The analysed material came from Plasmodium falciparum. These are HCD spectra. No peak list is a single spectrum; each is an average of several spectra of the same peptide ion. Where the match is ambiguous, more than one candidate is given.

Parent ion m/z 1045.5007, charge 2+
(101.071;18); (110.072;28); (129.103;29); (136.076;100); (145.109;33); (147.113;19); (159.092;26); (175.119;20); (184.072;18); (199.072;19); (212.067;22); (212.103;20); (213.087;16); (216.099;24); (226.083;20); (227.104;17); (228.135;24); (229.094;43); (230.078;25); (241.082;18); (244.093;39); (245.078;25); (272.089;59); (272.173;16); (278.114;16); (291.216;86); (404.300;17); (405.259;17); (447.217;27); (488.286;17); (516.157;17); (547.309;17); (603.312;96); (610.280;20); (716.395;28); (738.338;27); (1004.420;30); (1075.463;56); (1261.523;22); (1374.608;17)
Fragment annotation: {"175.119": "y1 +R", "1004.420": "y8", "1075.463": "y9 +A", "1261.523": "y11 +AD", "1374.608": "y12 +L", "488.286": "b3 +[iTRAQ4plex]-TLE", "603.312": "b4 +D", "716.395": "b5 +I", "101.071": "imm(Q)", "145.109": "intact tag"}
Interpretation: [iTRAQ4plex]-TLEDILADAPESQNNC[Carbamidomethyl]R, strong, 90%
Molecular formula: C82[13C]3H140N25[15N]O33S
Monoisotopic mass: 2088.9868 Da